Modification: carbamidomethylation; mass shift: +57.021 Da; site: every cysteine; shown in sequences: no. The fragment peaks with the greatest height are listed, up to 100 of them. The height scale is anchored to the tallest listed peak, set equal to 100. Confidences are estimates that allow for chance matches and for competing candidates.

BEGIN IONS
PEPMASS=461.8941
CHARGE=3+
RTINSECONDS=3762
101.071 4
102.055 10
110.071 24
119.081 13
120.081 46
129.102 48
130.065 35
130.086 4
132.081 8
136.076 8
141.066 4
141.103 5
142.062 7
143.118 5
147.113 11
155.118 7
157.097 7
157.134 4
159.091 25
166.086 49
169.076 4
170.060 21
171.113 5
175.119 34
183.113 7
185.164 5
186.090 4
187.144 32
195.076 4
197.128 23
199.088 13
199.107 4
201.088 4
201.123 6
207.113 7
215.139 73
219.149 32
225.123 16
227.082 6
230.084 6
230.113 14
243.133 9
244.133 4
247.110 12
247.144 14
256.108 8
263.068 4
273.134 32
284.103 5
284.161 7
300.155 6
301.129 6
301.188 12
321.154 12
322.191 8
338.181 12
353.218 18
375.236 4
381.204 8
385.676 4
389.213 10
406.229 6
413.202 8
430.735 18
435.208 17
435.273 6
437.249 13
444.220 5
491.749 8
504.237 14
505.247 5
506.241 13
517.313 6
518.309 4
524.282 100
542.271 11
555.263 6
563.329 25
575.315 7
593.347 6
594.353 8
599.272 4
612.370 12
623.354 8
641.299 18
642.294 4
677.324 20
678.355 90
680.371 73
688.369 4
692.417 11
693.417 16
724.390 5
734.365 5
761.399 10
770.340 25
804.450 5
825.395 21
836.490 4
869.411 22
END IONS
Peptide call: NWTIVEHDVDR - firm
Modified residues: none | Monoisotopic mass: 1382.6579 Da | Precursor mass error: +1.9 ppm | Explained intensity: 19% | Precursor neutral mass: 1382.660 Da | Order not shown by the fragments: N1-W2, V9-D10
Peaks accounted for: imm. E = 102.055, imm. H = 110.071, imm. W = 159.091, y1 = 175.119, a2 = 273.134, b2-NH3 = 284.103, b2 = 301.129, y5(2+) = 321.154, y6(2+) = 385.676, y3 = 389.213, y7(2+) = 435.208, y8(2+) = 491.749, y4 = 504.237, y9(2+) = 542.271, y5 = 641.299, y6 = 770.340, y7 = 869.411
Likely co-fragmented peptide: VM(+15.99)DGALFR, 2+, precursor 462.73. Ions: b2 = 247.110, y3 = 435.273, y5 = 563.329, y6 = 678.355, y7 = 825.395

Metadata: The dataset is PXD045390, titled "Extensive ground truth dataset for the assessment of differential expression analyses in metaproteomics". The peptides result from digestion with trypsin. Fragmentation was carried out by HCD, with Orbitrap Exploris 480 as the instrument.